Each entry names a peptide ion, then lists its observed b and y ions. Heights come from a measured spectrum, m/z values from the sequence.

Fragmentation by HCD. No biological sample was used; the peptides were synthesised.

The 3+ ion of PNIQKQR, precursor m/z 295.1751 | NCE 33
175.119,999 = y_1
212.103,759 = b_2
303.178,589 = y_2
559.331,529 = y_4
431.272,460 = y_3
325.187,120 = b_3
280.169,100 = y_4²⁺
672.415,40 = y_5
336.711,30 = y_5²⁺

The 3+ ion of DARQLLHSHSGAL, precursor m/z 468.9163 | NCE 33
132.102,999 = y_1
601.805,919 = b_11²⁺
637.323,599 = b_12²⁺
529.778,390 = b_9²⁺
584.315,350 = b_5
203.139,270 = y_2
697.399,210 = b_6
573.294,200 = b_10²⁺
471.231,190 = b_4
834.458,130 = b_7
417.733,110 = b_7²⁺
571.283,110 = y_6
461.249,100 = b_8²⁺
708.342,100 = y_7
921.490,90 = b_8
354.675,70 = y_7²⁺
343.172,60 = b_3
484.251,60 = y_5
236.119,40 = b_4²⁺
292.661,40 = b_5²⁺
347.193,30 = y_4
187.071,20 = b_2
260.160,20 = y_3
349.203,20 = b_6²⁺

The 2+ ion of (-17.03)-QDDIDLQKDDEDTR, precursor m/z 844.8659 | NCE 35
276.167,999 = y_2
878.385,380 = y_7
570.204,300 = b_5
750.290,290 = y_6
455.177,230 = b_4
635.263,200 = y_5
1006.444,200 = y_8
1234.555,160 = y_10
520.236,140 = y_4
1119.528,130 = y_9
342.093,100 = b_3
175.119,90 = y_1
617.781,60 = y_10²⁺
391.194,50 = y_3
439.696,50 = y_7²⁺
560.267,50 = y_9²⁺
1413.565,40 = b_12
227.066,30 = b_2
674.323,30 = y_11²⁺
683.288,30 = b_6
1054.469,30 = b_9
731.836,20 = y_12²⁺
1169.496,20 = b_10
503.725,10 = y_8²⁺

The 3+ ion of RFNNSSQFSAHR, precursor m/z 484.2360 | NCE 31
617.315,999 = y_5
470.247,909 = y_4
532.263,519 = b_4
834.385,370 = b_7
619.295,350 = b_5
706.327,330 = b_6
745.374,310 = y_6
383.215,280 = y_3
418.220,240 = b_3
175.119,220 = y_1
312.178,130 = y_2
309.161,120 = y_5²⁺
832.406,120 = y_7
310.151,110 = b_5²⁺
235.627,100 = y_4²⁺
304.177,60 = b_2
266.635,50 = b_4²⁺
156.593,30 = y_2²⁺
192.111,30 = y_3²⁺
353.667,30 = b_6²⁺
460.223,30 = y_8²⁺
373.191,20 = y_6²⁺
416.707,20 = y_7²⁺
491.230,20 = b_8²⁺
919.438,20 = y_8
981.454,20 = b_8
647.800,10 = y_11²⁺
1139.523,10 = b_10

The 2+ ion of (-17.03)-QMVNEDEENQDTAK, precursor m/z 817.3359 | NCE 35
1049.438,999 = y_9
434.225,709 = y_4
676.326,689 = y_6
805.369,639 = y_7
319.198,619 = y_3
147.113,609 = y_1
585.234,559 = b_5
218.150,480 = y_2
934.411,470 = y_8
342.148,370 = b_3
1178.481,360 = y_10
562.283,300 = y_5
456.191,180 = b_4
1292.524,170 = y_11
243.080,150 = b_2

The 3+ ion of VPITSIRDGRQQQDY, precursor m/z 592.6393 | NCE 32
733.853,999 = y_12²⁺
790.395,639 = y_13²⁺
838.921,480 = y_14²⁺
182.081,120 = y_1
894.406,110 = y_7
197.128,100 = b_2
683.329,100 = y_11²⁺
297.108,30 = y_2
1009.433,20 = y_8
583.271,10 = y_9²⁺
639.813,10 = y_10²⁺

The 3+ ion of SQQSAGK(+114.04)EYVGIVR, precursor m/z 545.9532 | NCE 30
444.293,999 = y_4
543.361,490 = y_5
216.098,480 = b_2
706.425,430 = y_6
835.467,370 = y_7
646.852,130 = y_11²⁺
274.187,110 = y_2
567.817,110 = y_9²⁺
175.119,100 = y_1
344.156,90 = b_3
387.271,70 = y_3
539.306,70 = y_8²⁺
603.336,60 = y_10²⁺
710.881,60 = y_12²⁺
930.428,60 = b_8
431.188,40 = b_4
1134.627,40 = y_9
1093.491,30 = b_9
272.184,20 = y_5²⁺
502.226,20 = b_5
547.249,20 = b_9²⁺
559.247,20 = b_6
1077.605,20 = y_8
1205.664,20 = y_10
353.716,10 = y_6²⁺

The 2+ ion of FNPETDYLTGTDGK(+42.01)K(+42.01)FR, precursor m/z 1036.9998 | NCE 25
906.444,999 = y_15²⁺
1093.564,579 = y_9
992.516,450 = y_8
1206.648,270 = y_10
262.119,120 = b_2
834.447,120 = y_6
980.436,120 = b_8
1369.711,120 = y_11
492.293,110 = y_3
935.495,110 = y_7
1484.738,100 = y_12
1585.786,100 = y_13
867.352,90 = b_7
322.187,80 = y_2
1081.484,70 = b_9
175.119,60 = y_1
488.214,50 = b_4
704.289,50 = b_6
589.262,30 = b_5
793.396,20 = y_13²⁺
1811.881,20 = y_15

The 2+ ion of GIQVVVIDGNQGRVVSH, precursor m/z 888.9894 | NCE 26
398.240,999 = b_4
299.171,989 = b_3
1181.602,879 = y_11
1280.671,859 = y_12
1068.518,839 = y_10
497.308,789 = b_5
953.491,699 = y_9
596.377,559 = b_6
243.109,539 = y_2
1379.739,400 = y_13
156.077,380 = y_1
803.937,300 = y_15²⁺
1534.870,240 = b_15
690.373,180 = y_13²⁺
709.461,180 = b_7
739.907,150 = y_14²⁺
654.368,140 = y_6
640.839,130 = y_12²⁺
1621.902,120 = b_16
342.177,100 = y_3
1478.807,100 = y_14
171.113,90 = b_2
896.470,90 = y_8
782.427,80 = y_7
441.246,70 = y_4
824.488,70 = b_8
1435.802,50 = b_14
591.305,40 = y_11²⁺
668.870,40 = b_13²⁺
718.404,40 = b_14²⁺
1336.733,40 = b_13
767.939,30 = b_15²⁺
477.249,20 = y_9²⁺
811.455,20 = b_16²⁺
860.479,20 = y_16²⁺
534.763,10 = y_10²⁺

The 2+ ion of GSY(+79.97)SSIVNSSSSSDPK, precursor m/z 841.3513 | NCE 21
1007.464,999 = y_10
908.396,919 = y_9
244.166,759 = y_2
1438.537,500 = b_14
774.307,390 = b_7
794.353,330 = y_8
675.239,220 = b_6
1207.580,180 = y_12
1120.548,160 = y_11
707.321,150 = y_7
1294.612,130 = y_13
475.122,120 = b_4
888.350,120 = b_8
620.289,110 = y_6
388.090,100 = b_3
562.154,100 = b_5
769.325,100 = y_14²⁺
359.193,70 = y_3
533.257,70 = y_5
975.382,70 = b_9
446.225,30 = y_4